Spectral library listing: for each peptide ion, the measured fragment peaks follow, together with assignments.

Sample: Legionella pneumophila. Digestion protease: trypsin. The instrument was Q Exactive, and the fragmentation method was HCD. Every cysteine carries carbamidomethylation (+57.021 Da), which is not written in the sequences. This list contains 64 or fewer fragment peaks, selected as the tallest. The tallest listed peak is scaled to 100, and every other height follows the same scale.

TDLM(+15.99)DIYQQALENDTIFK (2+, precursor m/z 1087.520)
120.081 18 imm(F)
129.102 15 y1-H2O
130.086 8 y1-NH3
136.076 8 imm(Y)
147.113 18 y1
169.134 9
180.102 12
197.128 11
217.082 19 b2
261.127 14 LM(+15.99) internal
263.069 33 M(+15.99)D internal
284.160 9
294.181 65 y2
302.362 12
312.155 22 b3-H2O
330.166 56 b3
348.158 10
376.153 94 DLM(+15.99) internal
404.148 10
407.265 15 y3
459.191 14 b4-H2O
461.243 12
477.201 46 b4
489.237 12 LM(+15.99)DI internal
491.181 19 DLM(+15.99)D internal
508.313 29 y4
510.220 10
528.230 15 b5-CH4SO
546.223 8
556.207 8
558.277 9
574.218 47 b5-H2O
585.360 8
592.228 100 b5
604.265 8
613.320 7
623.304 7
623.340 17 y5
641.315 24 b6-CH4SO
659.307 14
677.318 27 a6
687.302 26 b6-H2O
705.312 43 b6
737.383 44 y6
738.293 11
755.290 8
848.415 8 y7-H2O
850.362 8 b7-H2O
866.425 52 y7
868.375 14 b7
979.509 52 y8
1050.545 80 y9
1160.598 7 y10-H2O
1161.579 28 y10-NH3
1178.605 37 y10
1195.529 8 b10
1288.652 9 y11-H2O
1289.638 28 y11-NH3
1306.664 35 y11
1434.690 8
1452.703 10 y12-NH3
1469.727 92 y12
1582.811 11 y13
1697.837 15 y14
ID confidence: 0.99

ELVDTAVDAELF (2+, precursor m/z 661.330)
102.055 24 a1
110.072 22
111.081 6
113.060 8
115.076 7
120.081 100 imm(F)
123.081 11
129.102 9
132.102 8
136.076 12
155.082 6 TA-H2O internal
157.133 7
159.092 9
166.086 92 y1
169.086 7
173.092 5 TA internal
175.119 6
182.081 7
185.128 6
187.071 13 DA internal
187.144 7
188.071 9
197.129 10
201.087 13 AE internal
201.123 11
205.097 6
215.103 8 VD internal
215.139 24 a2
228.134 6
229.155 15
235.107 6
243.134 21 b2
263.139 26
270.108 6 DTA-H2O internal
279.170 40 y2
286.139 6 AVD internal
288.119 6 DTA internal
298.140 10
302.360 14
302.371 6
314.171 7 AEL internal
316.114 21 DAE internal
320.160 6
369.177 5
387.187 11 VDTA internal
417.213 18
429.198 8 DAEL internal
502.214 5
516.231 6
522.255 6
539.246 7
540.268 7 b5-H2O
593.293 16
611.304 18 b6-H2O
629.315 25 b6
702.294 7
710.372 8 b7-H2O
728.382 11 b7
815.377 7
827.405 10
843.409 14 b8
896.436 7 b9-H2O
914.448 10 b9
1043.488 6 b10
ID confidence: 0.99

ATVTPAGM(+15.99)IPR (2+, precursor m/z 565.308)
100.076 4
110.072 4
116.071 2
120.081 4
127.087 3
129.102 8
136.076 5
141.102 3 PA-CO internal
143.082 3
145.097 8 a2
147.113 5
154.050 3
155.081 8 b2-H2O
169.097 4 PA internal
171.113 4 TP-CO internal
173.092 17 b2
173.128 11 TV-CO internal
175.119 6 y1
182.081 2
183.113 4 TV-H2O internal
185.165 4
199.108 3 TP internal
201.123 25 TV internal
209.128 4
211.108 2
213.087 3
215.139 3
229.118 3
230.114 4
254.150 40 b3-H2O
256.129 2
258.108 4
269.124 2
270.108 3
272.160 6 b3
272.172 5 y2
284.160 3 TVT-H2O internal
286.140 3
302.171 6 TVT internal
302.366 4
310.176 2
328.187 3
347.206 4 y7-CH4SO^2+
355.197 10 b4-H2O
373.208 18 b4
379.205 51 y7^2+
429.729 13 y8^2+
470.258 3 b5
486.238 2 PAGM(+15.99)I internal
525.315 3 y5-CH4SO
561.245 5
589.313 12 y5
596.352 3 y6-CH4SO
660.349 13 y6
693.404 64 y7-CH4SO
750.426 2
757.403 100 y7
761.361 4
794.452 13 y8-CH4SO
814.425 2
858.450 21
893.521 4 y9-CH4SO
916.492 4
957.519 5 y9
ID confidence: 0.99

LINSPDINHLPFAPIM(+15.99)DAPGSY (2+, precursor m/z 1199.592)
110.072 3 imm(H)
120.081 8 imm(F)
129.102 3
136.076 6 imm(Y)
155.082 12 PG internal
182.081 7 y1
183.149 4 LP-CO internal
199.181 8 a2
201.123 3 DI-CO internal
202.082 3 NS internal
205.097 5
211.144 4 LP internal
227.175 8 b2
228.134 3 IN internal
229.118 3 DI internal
229.155 5
239.103 5
242.114 19 PGS internal
243.134 3
251.103 8 y2-H2O
262.118 4
263.070 3 M(+15.99)D internal
269.113 12 y2
302.366 10
326.135 5 y3
334.107 4 M(+15.99)DA internal
334.176 7
336.155 13
341.218 4 b3
343.161 3 DIN internal
358.179 7 PIM(+15.99) internal
405.177 16 y4-H2O
408.159 5
423.187 100 y4
428.250 3 b4
447.260 3
473.206 12 PIM(+15.99)D internal
494.225 10 y5
516.248 4
521.241 3
544.243 17 PIM(+15.99)DA internal
615.281 3
690.356 4 PDINHL internal
706.396 3
707.399 4
717.385 3
734.392 3
735.394 3
775.375 3
793.389 5
864.438 5
902.427 3 y9-CH4SO
966.424 9 y9
974.462 8
1004.516 8 b9
1037.461 3 y10
1089.607 4 a10
1100.577 3 b10-NH3
1117.600 24 b10
1281.582 4 y12
1361.722 6 b12
1432.760 18 b13
1911.998 3 b18-CH4SO
1975.994 6 b18
ID confidence: 0.99

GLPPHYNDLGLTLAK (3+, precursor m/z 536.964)
101.071 3
110.072 12 imm(H)
120.081 9
129.102 15 y1-H2O
130.086 8 y1-NH3
136.076 21 imm(Y)
143.118 100 a2
147.113 15 y1
157.134 7 LA-CO internal
159.092 3
165.055 8
171.113 25 b2
173.128 3
182.081 21
185.128 7 LA internal
186.087 4
187.108 11
188.071 7
195.113 3 PP internal
199.180 6
200.139 5 y2-H2O
201.123 5 y2-NH3
205.097 4
207.113 4
215.103 6
215.139 6 LT internal
218.150 18 y2
229.118 3 DL internal
235.119 7 PH internal
272.160 4 GLT internal
283.129 14
301.129 3 HY internal
302.357 3
302.368 5
305.143 3
328.186 3
331.234 8 y3
362.656 19
405.200 3
432.281 11 y4
545.366 3 y5
545.769 5
554.775 3
602.387 29 y6
622.835 11 y11^2+
627.828 3
632.336 11
660.393 3
671.363 7 y12^2+
715.471 6 y7
719.888 30 y13^2+
724.305 23 PPHYND internal
745.420 7
789.471 3
858.504 6
888.500 4
894.411 9 b8
944.541 4 y9
1007.495 5 b9
1090.530 4
1107.605 6 y10
1108.544 5
1221.625 3
1292.666 3
ID confidence: 0.99

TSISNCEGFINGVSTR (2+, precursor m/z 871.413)
105.610 3
110.060 4
126.055 7
133.043 7 imm(C(cam))
138.055 20
161.092 8 a2
168.065 5
171.076 7 b2-H2O
173.128 6 SI-CO internal
175.119 14 y1
186.076 4
189.087 28 b2
201.123 13 SI internal
202.082 5 SN internal
204.087 5
230.113 4
251.150 5
275.081 6 NC internal
276.166 11 y2
284.160 34 b3-H2O
288.155 3 SIS internal
290.080 5 CE internal
302.171 7 b3
315.166 4 ISN internal
316.150 6
334.161 5
347.102 5 CEG internal
354.140 4
358.160 14
362.112 6 SNC internal
363.198 75 y3
371.192 9 b4-H2O
376.171 11
389.202 10 b4
400.146 4
462.267 8 y4
467.225 4
468.209 6
485.235 8 b5-H2O
491.155 4 SNCE internal
503.246 10 b5
519.288 41 y5
555.241 7
616.304 5 y6-NH3
620.293 6 y11^2+
633.331 80 y6
646.249 4 b6-NH3
663.277 5 b6
673.304 4
729.388 4 y7-NH3
746.415 62 y7
893.483 22 y8
933.479 5 y9-NH3
950.505 100 y9
1061.537 6 y10-H2O
1079.547 63 y10
1222.556 3 y11-NH3
1239.578 45 y11
1336.595 4 y12-NH3
1353.621 32 y12
1422.643 4 y13-H2O
1423.629 7 y13-NH3
1440.653 51 y13
1490.730 3
ID confidence: 0.99